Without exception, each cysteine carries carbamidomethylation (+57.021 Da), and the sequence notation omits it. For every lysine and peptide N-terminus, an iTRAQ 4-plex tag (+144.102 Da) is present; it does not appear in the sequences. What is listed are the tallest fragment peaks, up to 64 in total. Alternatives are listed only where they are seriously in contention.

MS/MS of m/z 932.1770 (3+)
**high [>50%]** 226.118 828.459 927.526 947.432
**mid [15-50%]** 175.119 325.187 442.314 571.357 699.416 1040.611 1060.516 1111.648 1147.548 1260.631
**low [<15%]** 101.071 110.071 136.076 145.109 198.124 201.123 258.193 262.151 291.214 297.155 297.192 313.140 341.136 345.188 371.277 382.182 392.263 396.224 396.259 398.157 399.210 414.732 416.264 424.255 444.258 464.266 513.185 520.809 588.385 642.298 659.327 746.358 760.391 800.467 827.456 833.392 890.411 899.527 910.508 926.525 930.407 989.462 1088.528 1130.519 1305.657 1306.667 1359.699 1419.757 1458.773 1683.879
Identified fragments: {"175.12": "y1", "262.15": "y2", "399.21": "y3", "659.33": "y5", "746.36": "y6", "833.39": "y7", "890.41": "y8", "947.43": "y9", "1060.52": "y10", "1147.55": "y11", "1260.63": "y12", "1359.70": "y13", "1458.77": "y14", "1683.88": "y16", "258.19": "b1", "371.28": "b2", "442.31": "b3", "571.36": "b4", "699.42": "b5", "828.46": "b6", "927.53": "b7", "1040.61": "b8", "1111.65": "b9", "382.18": "y3-NH3", "642.30": "y5-NH3", "930.41": "y9-NH3", "1130.52": "y11-NH3", "910.51": "b7-NH3", "800.47": "a6", "899.53": "a7", "198.12": "int PQ-CO", "201.12": "int LS", "226.12": "int PQ", "297.16": "int APQ", "325.19": "int PQV", "396.22": "int APQV", "424.26": "int PQVV", "101.07": "Q immonium", "110.07": "H immonium", "136.08": "Y immonium", "145.11": "tag ion"}
Ranking:
1. LLAEQEVLAPQVVLSLGGSSPYHSR	almost certain
Precursor mass error: -2.0 ppm | Backbone bonds with an ion: 22 of 24 | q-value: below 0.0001 | Protein: Lysosomal alpha-mannosidase (Man2b1, O09159) | Position in protein: 859-883 | Observed mass: 2793.509 Da

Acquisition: Sample species: Mus musculus. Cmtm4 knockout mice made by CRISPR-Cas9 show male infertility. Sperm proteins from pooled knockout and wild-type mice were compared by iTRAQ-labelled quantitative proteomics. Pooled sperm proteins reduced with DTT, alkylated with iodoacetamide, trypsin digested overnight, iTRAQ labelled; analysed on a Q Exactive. Sample details: material: sperm; itraq mix: Cmtm4 knockout and wild type. The proteins were cleaved with trypsin. These spectra were measured on Q Exactive.